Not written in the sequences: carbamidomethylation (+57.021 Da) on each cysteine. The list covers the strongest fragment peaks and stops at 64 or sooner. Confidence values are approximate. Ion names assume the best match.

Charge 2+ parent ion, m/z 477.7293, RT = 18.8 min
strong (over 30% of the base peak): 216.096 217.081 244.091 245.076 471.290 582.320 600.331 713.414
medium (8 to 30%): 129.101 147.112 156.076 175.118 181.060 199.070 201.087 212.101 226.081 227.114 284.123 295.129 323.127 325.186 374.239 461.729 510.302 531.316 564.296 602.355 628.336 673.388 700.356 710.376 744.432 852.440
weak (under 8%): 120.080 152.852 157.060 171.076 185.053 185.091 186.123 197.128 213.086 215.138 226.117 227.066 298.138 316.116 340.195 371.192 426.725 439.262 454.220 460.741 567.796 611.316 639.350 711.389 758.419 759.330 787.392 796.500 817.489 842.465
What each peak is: 156.076: y1 | 217.081: a2 | 227.066: b2-18 | 227.114: y2 | 245.076: b2 | 316.116: b3 | 340.195: y3 | 439.262: y4 | 510.302: y5 | 639.350: y6 | 710.376: y7
Candidate peptides:
  DEAEAVIAH - firm
Modifications: none; Theoretical neutral mass: 953.4454 Da; Intensity explained: 16%; Cleavages seen: 7 of 8; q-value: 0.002; Observed mass: 953.444 Da; Residues whose order the peaks leave open: D1-E2

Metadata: Protein digestion was performed with trypsin. Mass spectrometer Orbitrap Exploris 480, fragmentation HCD.